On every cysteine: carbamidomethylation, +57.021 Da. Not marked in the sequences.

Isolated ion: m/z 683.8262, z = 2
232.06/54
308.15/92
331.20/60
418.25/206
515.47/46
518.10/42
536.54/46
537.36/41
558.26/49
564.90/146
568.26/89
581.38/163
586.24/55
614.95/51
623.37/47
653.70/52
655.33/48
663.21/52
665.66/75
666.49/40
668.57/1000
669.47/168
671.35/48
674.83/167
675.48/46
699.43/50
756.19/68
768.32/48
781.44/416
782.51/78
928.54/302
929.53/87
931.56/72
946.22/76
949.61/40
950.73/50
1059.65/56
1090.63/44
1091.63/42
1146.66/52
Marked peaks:
* 232.06 = y2
* 331.20 = y3
* 418.25 = y4
* 581.38 = y5
* 668.57 = y6
* 781.44 = y7
* 928.54 = y8
* 1059.65 = y9
* 1146.66 = y10
* 308.15 = b3
* 586.24 = b5
* 699.43 = b6
* 564.90 = y10-H2O++
* 568.26 = b5-H2O
* 768.32 = b7-H2O
* 931.56 = b8-H2O
* 558.26 = a5
* 671.35 = a6
* 674.83 = p-H2O++
* 669.47 = y6 13C
* 782.51 = y7 13C
* 929.53 = y8 13C
Best hit: YGSMFLSYSVGR (prob. 0.99)
Chemical formula: C62H91N15O18S; Calculated mass: 1365.6387 Da; Error: -0.6 ppm; Bond coverage: 9 of 11; Protein match: Treble clef zinc finger domain-containing protein (Tb10.61.3110, Q388L7); Protein's organism: Trypanosoma brucei; Stretches of unproven order: Y1-G2, G11-R12

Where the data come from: Taxon: Trypanosoma brucei brucei TREU927. Recorded for this sample: strain: TREU927; material: affinity-purified mitoribosomal small subunit assembly intermediate. Proteins were proteolysed with trypsin. Run on LTQ Orbitrap Elite. Fragment masses are of low resolution, good to about 0.5 m/z.